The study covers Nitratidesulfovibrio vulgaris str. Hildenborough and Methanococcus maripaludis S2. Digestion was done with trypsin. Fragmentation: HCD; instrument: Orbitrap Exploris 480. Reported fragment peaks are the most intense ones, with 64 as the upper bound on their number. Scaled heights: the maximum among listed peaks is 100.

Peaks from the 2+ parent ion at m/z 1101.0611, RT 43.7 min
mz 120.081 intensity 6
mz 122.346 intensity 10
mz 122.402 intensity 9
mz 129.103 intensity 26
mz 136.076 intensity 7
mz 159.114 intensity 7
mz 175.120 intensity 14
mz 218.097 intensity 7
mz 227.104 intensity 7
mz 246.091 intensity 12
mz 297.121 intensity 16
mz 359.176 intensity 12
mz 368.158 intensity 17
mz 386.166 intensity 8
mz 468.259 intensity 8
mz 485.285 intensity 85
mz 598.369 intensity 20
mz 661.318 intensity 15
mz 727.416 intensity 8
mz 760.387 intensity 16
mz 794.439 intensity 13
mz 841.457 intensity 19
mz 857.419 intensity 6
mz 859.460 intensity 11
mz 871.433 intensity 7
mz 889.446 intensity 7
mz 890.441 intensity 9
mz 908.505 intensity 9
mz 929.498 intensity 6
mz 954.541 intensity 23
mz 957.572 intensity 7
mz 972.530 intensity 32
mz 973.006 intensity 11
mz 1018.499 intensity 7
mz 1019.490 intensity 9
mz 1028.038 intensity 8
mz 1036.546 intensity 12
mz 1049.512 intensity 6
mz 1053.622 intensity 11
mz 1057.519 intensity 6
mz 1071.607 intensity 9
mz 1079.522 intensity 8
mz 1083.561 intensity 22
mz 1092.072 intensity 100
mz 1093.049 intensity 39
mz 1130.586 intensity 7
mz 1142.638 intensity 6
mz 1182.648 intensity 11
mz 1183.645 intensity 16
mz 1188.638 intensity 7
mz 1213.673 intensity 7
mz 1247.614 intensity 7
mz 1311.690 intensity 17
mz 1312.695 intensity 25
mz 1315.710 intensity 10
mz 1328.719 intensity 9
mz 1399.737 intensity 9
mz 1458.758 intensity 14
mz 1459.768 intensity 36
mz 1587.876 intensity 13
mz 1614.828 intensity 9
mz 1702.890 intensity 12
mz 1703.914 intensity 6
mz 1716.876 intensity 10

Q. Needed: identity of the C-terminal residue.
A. Arginine, written R.

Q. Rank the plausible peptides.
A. EQGALDKFEEVLDEIPNVR, 0.99

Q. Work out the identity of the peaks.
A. y1 175.12, y4 485.29, y5 598.37, y6 727.42, y10 1183.65, y11 1312.70, y12 1459.77, y13 1587.88, y13^2 794.44, y14 1702.89, y17^2 972.53, y18^2 1036.55, b4 386.17, b8 889.45, b9 1018.50, b15 1716.88, y4-NH3 468.26, y18-NH3^2 1028.04, b3-H2O 297.12, b4-H2O 368.16, b8-H2O 871.43, precursor-H2O^2 1092.07, immonium F 120.08
Likely interfering peptide: NMITGASQADAAVLVVNVDDAK (2+), giving b2 246.09, b3 359.18, y6 661.32, y7 760.39, y8 859.46, y10 1071.61, y13 1328.72